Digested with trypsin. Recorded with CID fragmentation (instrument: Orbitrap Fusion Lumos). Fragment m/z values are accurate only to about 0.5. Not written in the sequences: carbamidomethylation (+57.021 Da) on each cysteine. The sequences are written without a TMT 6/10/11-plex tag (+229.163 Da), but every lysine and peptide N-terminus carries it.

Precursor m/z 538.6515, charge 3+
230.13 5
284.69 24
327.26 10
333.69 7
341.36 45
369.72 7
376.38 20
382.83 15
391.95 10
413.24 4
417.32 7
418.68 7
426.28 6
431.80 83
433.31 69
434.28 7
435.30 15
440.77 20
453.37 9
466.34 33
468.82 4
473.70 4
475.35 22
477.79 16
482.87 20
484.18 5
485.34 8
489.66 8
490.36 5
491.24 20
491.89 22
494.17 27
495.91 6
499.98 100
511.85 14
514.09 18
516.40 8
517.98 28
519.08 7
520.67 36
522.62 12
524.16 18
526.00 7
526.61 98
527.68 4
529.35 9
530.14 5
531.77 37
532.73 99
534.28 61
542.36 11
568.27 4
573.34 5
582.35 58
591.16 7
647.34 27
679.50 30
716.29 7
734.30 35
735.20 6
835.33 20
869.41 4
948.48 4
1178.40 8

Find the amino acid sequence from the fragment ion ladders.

The neutral mass of the precursor (m/z 538.6515, 3+) is 1612.933 Da.

y series (read from the C-terminus; start 19.018, water plus a proton):
y1 376.38: +357.36 = K(+229.16)
y2 433.31: +56.93 = G
y3 534.28: +100.97 = T
y4 647.34: +113.06 = L/I
y5 734.30: +86.96 = S
y6 835.33: +101.03 = T
y7 948.48: +113.15 = L/I
Difference between MH+ and the last y ion: 665.46 = a stretch of undetermined residues

Reading, N- to C-terminus: [gap 665.46]LTSLTGK (unresolved stretches are given as masses). L stands for leucine or isoleucine, which have the same mass.

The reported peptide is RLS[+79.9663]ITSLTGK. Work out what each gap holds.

[+229.1629]-RLS[+79.9663] accounts for the 665.46 gap (calc. 665.346).
Whole peptide: calculated 1612.932 Da, measured 1612.933.

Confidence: confident
Annotation: 376.38 -> y1; 433.31 -> y2; 534.28 -> y3; 647.34 -> y4; 734.30 -> y5; 835.33 -> y6; 948.48 -> y7; 333.69 -> b3++; 440.77 -> b5++; 484.18 -> b6++; 591.16 -> b8++; 516.40 -> y3-H2O; 568.27 -> b3-H3PO4; 284.69 -> b3-H3PO4++; 341.36 -> b4-H3PO4++; 391.95 -> b5-H3PO4++; 431.80 -> b5-H2O++; 869.41 -> b6-H3PO4; 435.30 -> b6-H3PO4++; 491.89 -> b7-H3PO4++; 531.77 -> b7-H2O++; 542.36 -> b8-H3PO4++; 582.35 -> b8-H2O++; 532.73 -> precursor-H2O+++; 434.28 -> y2 M+1; 735.20 -> y5 M+1